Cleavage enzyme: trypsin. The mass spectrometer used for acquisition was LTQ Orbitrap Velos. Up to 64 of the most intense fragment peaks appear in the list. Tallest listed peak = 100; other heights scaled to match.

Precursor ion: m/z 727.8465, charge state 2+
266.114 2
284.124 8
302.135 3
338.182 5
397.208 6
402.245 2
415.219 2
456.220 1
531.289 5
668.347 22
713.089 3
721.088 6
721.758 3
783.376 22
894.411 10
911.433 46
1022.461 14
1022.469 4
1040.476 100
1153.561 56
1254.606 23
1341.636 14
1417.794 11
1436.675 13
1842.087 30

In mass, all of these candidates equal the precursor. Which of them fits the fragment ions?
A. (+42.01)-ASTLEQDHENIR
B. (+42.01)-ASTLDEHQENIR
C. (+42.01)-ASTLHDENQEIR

A fits best.

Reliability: near certain
Ion assignments:
1040.476: y8
1153.561: y9
911.433: y7
1254.606: y10
668.347: y5
783.376: y6
1341.636: y11
894.411: y7-NH3
284.124: b3-H2O
397.208: b4-H2O
531.289: y4
1022.469: y8-H2O
302.135: b3
415.219: b4
402.245: y3
456.220: y7++